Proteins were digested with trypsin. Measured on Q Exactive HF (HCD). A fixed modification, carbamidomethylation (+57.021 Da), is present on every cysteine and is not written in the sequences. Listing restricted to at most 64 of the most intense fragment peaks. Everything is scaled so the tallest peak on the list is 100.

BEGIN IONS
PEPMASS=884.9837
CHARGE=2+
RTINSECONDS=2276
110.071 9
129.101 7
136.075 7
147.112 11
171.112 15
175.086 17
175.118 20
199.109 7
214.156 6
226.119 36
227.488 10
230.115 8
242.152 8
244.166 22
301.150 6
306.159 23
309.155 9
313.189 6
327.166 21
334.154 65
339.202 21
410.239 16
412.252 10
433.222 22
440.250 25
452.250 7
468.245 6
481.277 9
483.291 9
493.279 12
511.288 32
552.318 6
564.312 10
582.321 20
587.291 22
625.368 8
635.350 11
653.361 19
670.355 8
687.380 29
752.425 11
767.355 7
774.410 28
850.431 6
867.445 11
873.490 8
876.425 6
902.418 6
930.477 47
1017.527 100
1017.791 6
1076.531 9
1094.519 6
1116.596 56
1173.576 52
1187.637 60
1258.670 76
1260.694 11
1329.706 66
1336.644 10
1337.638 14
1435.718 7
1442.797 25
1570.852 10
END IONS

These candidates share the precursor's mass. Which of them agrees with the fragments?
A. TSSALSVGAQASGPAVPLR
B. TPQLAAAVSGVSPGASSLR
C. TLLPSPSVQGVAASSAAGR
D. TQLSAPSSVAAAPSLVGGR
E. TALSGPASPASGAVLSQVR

B

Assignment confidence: 99%
Ion assignments:
y1: 175.118
y7: 687.380
y8: 774.410
y9: 873.490
y11: 1017.527
y12: 1116.596
y13: 1187.637
y14: 1258.670
y15: 1329.706
y16: 1442.797
y17: 1570.852
b2: 199.109
b3: 327.166
b4: 440.250
b5: 511.288
b6: 582.321
b7: 653.361
b8: 752.425
y7-NH3: 670.355
b3-H2O: 309.155
b5-H2O: 493.279
b6-H2O: 564.312
b7-H2O: 635.350
a2: 171.112
a4: 412.252
a5: 483.291
a7: 625.368
int QL-CO: 214.156
int PQ: 226.119
int QL: 242.152
int QLA: 313.189
int PQL: 339.202
int PQLA: 410.239
int PQLAA: 481.277